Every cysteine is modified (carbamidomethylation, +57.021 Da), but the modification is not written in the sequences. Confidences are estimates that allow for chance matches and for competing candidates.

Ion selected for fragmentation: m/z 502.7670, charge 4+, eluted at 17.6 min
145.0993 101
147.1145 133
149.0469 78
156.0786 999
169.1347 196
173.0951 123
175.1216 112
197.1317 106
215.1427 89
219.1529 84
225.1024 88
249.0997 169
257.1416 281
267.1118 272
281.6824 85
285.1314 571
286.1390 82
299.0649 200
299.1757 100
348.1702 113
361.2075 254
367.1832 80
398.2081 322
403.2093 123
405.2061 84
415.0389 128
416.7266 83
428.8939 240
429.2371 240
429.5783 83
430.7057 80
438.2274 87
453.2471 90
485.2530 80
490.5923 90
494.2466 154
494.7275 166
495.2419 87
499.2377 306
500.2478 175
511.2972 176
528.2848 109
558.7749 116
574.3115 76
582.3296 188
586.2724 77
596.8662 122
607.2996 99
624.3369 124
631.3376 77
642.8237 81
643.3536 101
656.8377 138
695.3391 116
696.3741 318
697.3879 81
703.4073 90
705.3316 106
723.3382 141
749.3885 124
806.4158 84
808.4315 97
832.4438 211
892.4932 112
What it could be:
1. HFVDSHHQKPVNAIIEH | near certain
Modifications: none
Elemental formula: C90H134N28O25
Intensity explained: 58%
Bonds covered: 14 of 16
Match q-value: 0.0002
Protein: Staphylococcal nuclease domain-containing protein 1 (SND1, Q7KZF4)
Taxon: Homo sapiens
Precursor neutral mass: 2007.039 Da
Residues whose order the peaks leave open: V3-D4, I15-E16
Matched peaks: y1 at 156.0786; y3 at 398.2081; y4 at 511.2972; y5 at 582.3296; y6 at 696.3741; y8 at 892.4932; y11++ at 643.3536; y11+++ at 429.2371; y16+++ at 624.3369; b2 at 285.1314; b4 at 499.2377; b5 at 586.2724; b6 at 723.3382; b7++ at 430.7057; b8++ at 494.7275; b9++ at 558.7749; b10++ at 607.2996; b10+++ at 405.2061; b11++ at 656.8377; b11+++ at 438.2274; b13++ at 749.3885; y2-H2O at 267.1118; b12-NH3++ at 705.3316; a2 at 257.1416; int(PV-CO) at 169.1347; int(PV) at 197.1317; int(SH) at 225.1024; int(NAI) at 299.1757

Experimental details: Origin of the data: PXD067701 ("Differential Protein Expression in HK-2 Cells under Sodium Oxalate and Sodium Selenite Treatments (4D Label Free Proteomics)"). The sample was taken from Homo sapiens. Experimental condition: strain: HK-2; material: cells. Proteins were proteolysed with trypsin. Mass spectrometer Q Exactive, fragmentation HCD.